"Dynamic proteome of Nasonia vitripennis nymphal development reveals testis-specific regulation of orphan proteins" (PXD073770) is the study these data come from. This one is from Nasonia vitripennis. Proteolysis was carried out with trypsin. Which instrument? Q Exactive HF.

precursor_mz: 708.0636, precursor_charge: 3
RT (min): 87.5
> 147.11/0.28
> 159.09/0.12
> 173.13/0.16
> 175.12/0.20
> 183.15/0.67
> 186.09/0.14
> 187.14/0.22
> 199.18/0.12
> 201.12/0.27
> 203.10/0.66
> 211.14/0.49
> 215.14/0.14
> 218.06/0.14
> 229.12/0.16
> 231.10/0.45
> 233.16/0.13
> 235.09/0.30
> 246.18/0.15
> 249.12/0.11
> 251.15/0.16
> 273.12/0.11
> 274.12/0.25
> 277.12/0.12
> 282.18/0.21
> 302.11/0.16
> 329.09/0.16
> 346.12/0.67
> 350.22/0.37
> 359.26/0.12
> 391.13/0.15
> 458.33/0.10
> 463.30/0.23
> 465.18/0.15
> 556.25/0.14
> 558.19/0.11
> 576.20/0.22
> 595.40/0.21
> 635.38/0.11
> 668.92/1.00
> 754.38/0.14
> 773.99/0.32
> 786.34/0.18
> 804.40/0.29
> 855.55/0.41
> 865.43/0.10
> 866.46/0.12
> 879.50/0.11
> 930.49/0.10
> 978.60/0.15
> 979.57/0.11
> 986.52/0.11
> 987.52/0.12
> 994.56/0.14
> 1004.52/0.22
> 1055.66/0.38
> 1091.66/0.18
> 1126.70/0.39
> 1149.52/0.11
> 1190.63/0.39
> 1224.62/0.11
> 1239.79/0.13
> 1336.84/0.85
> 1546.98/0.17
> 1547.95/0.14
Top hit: TEC(+57.02)GQPLPLASLFLHVIVK (0.99)
PTMs: carbamidomethylation on C3 | Chemical formula: C98H160N24O26S | Monoisotopic mass: 2121.1656 Da | Precursor error: +1.6 ppm | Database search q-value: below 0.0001 | Neutral mass: 2121.169 Da | Order taken from the database: T1-E2, G4-Q5, P6-L7, S11-L12, F13-L14
Marked peaks: {"668.92": "y12^2", "1336.84": "y12", "183.15": "internal PL-CO", "346.12": "internal C(+57.02)GQ", "203.10": "a2", "211.14": "internal PL", "231.10": "b2", "855.55": "y7", "1126.70": "y10", "1055.66": "y9", "350.22": "internal LHV", "773.99": "y14^2", "147.11": "y1", "201.12": "internal SL", "463.30": "internal LHVI", "576.20": "b5", "595.40": "y5", "282.18": "internal PLA", "786.34": "b7", "1546.98": "y14", "173.13": "internal SL-CO", "251.15": "internal LH", "391.13": "b3", "246.18": "y2", "186.09": "internal GQ", "218.06": "internal C(+57.02)G", "1239.79": "y11", "359.26": "y3", "558.19": "b5-H2O", "930.49": "b17-NH3^2", "458.33": "y4"}